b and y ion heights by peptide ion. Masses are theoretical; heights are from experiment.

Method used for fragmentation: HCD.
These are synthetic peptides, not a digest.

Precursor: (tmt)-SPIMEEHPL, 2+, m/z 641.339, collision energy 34
- 229.155; 999 y_2+
- 317.202; 150 b_1+
- 366.214; 60 y_3+
- 495.256; 30 y_4+
- 527.265; 290 b_7++
- 527.339; 130 b_3+
- 575.792; 30 b_8++
- 658.380; 130 b_4+
- 787.422; 230 b_5+
- 916.465; 549 b_6+
- 965.476; 10 y_8+
- 1053.524; 130 b_7+

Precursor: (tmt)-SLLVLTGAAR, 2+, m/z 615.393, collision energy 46
- 175.119; 619 y_1+
- 246.156; 70 y_2+
- 317.202; 549 b_1+
- 374.215; 100 y_4+
- 430.286; 649 b_2+
- 475.262; 90 y_5+
- 543.370; 999 b_3+
- 588.346; 100 y_6+
- 642.439; 689 b_4+
- 687.415; 90 y_7+
- 755.523; 130 b_5+
- 800.499; 90 y_8+
- 856.570; 30 b_6+
- 913.592; 80 b_7+

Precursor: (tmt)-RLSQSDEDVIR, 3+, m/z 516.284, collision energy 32
- 175.119; 430 y_1+
- 193.639; 50 b_1++
- 194.139; 10 y_3++
- 250.181; 10 b_2++
- 288.203; 60 y_2+
- 293.697; 40 b_3++
- 357.727; 40 b_4++
- 387.271; 370 y_3+
- 401.243; 30 b_5++
- 458.756; 380 b_6++
- 502.298; 150 y_4+
- 523.277; 90 b_7++
- 580.791; 999 b_8++
- 581.291; 779 y_10++
- 586.387; 30 b_3+
- 630.325; 270 b_9++
- 631.341; 240 y_5+
- 686.867; 80 b_10++
- 746.368; 70 y_6+
- 833.400; 90 y_7+
- 1048.491; 10 y_9+
- 1160.574; 30 b_8+
- 1161.575; 30 y_10+
- 1259.643; 20 b_9+

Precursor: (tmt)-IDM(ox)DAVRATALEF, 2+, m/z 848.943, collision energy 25
- 295.129; 30 y_2+
- 343.254; 450 b_1+
- 458.281; 480 b_2+
- 523.779; 70 b_7++
- 559.297; 40 b_8++
- 605.317; 30 b_3+
- 609.821; 90 b_9++
- 645.340; 100 b_10++
- 701.882; 370 b_11++
- 720.344; 340 b_4+
- 766.403; 999 b_12++
- 791.381; 50 b_5+
- 807.436; 50 y_7+
- 890.449; 50 b_6+
- 906.504; 40 y_8+
- 977.541; 410 y_9+
- 1092.568; 40 y_10+
- 1239.604; 150 y_11+
- 1354.631; 70 y_12+
- 1402.756; 30 b_11+

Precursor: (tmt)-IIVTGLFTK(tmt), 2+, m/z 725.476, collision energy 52
- 343.254; 999 b_1+
- 376.276; 160 y_1+
- 456.338; 380 b_2+
- 477.323; 100 y_2+
- 555.407; 100 b_3+
- 624.392; 50 y_3+
- 656.454; 40 b_4+
- 713.476; 60 b_5+
- 794.497; 20 y_5+
- 895.545; 10 y_6+

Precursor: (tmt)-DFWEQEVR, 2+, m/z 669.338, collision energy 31
- 175.119; 390 y_1+
- 274.187; 999 y_2+
- 345.197; 370 b_1+
- 403.230; 30 y_3+
- 492.266; 180 b_2+
- 531.289; 330 y_4+
- 660.331; 310 y_5+
- 678.345; 290 b_3+
- 807.387; 500 b_4+
- 846.410; 120 y_6+
- 935.446; 300 b_5+
- 993.479; 400 y_7+
- 1064.489; 899 b_6+
- 1163.557; 190 b_7+

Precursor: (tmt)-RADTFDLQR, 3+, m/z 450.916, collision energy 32
- 175.119; 210 y_1+
- 193.639; 40 b_1++
- 229.158; 10 b_2++
- 286.671; 999 b_3++
- 303.178; 50 y_2+
- 337.195; 40 b_4++
- 410.729; 40 b_5++
- 416.262; 310 y_3+
- 468.243; 709 b_6++
- 524.785; 90 b_7++
- 531.289; 170 y_4+
- 572.335; 10 b_3+
- 588.814; 60 b_8++
- 678.357; 60 y_5+
- 779.405; 170 y_6+
- 935.478; 30 b_6+

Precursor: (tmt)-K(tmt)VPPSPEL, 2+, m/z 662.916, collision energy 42
- 132.102; 20 y_1+
- 261.145; 40 y_2+
- 358.197; 410 y_3+
- 440.805; 20 b_4++
- 445.229; 50 y_4+
- 484.321; 380 b_5++
- 532.847; 10 b_6++
- 542.282; 50 y_5+
- 587.428; 999 b_1+
- 597.368; 90 b_7++
- 639.335; 420 y_6+
- 686.497; 430 b_2+
- 783.549; 20 b_3+
- 967.634; 50 b_5+

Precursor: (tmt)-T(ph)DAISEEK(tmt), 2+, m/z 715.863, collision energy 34
- 376.276; 699 y_1+
- 411.184; 470 b_1+
- 505.318; 440 y_2+
- 526.211; 549 b_2+
- 597.248; 300 b_3+
- 634.361; 250 y_3+
- 710.332; 320 b_4+
- 721.393; 999 y_4+
- 834.477; 400 y_5+
- 905.514; 759 y_6+
- 926.407; 60 b_6+
- 1020.541; 490 y_7+
- 1055.450; 80 b_7+

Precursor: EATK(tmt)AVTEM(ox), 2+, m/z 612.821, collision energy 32
- 166.053; 949 y_1+
- 295.096; 190 y_2+
- 365.718; 80 b_5++
- 396.144; 340 y_3+
- 465.777; 50 b_7++
- 659.393; 210 b_4+
- 730.430; 669 b_5+
- 829.498; 999 b_6+
- 930.546; 370 b_7+
- 1059.588; 300 b_8+

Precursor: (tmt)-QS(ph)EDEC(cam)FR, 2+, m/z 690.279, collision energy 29
- 175.119; 350 y_1+
- 322.187; 120 y_2+
- 358.229; 260 b_1+
- 482.218; 340 y_3+
- 525.227; 100 b_2+
- 611.261; 999 y_4+
- 726.288; 230 y_5+
- 769.297; 300 b_4+
- 855.330; 420 y_6+
- 898.339; 190 b_5+
- 1022.328; 90 y_7+

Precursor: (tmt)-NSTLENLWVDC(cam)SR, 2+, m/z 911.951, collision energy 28
- 175.119; 150 y_1+
- 262.151; 60 y_2+
- 344.213; 280 b_1+
- 422.182; 999 y_3+
- 431.245; 210 b_2+
- 532.293; 240 b_3+
- 537.209; 150 y_4+
- 636.277; 100 y_5+
- 645.377; 190 b_4+
- 774.419; 290 b_5+
- 822.356; 180 y_6+
- 888.462; 230 b_6+
- 935.440; 120 y_7+
- 1001.547; 330 b_7+
- 1049.483; 240 y_8+
- 1187.626; 130 b_8+
- 1291.610; 80 y_10+
- 1401.721; 290 b_10+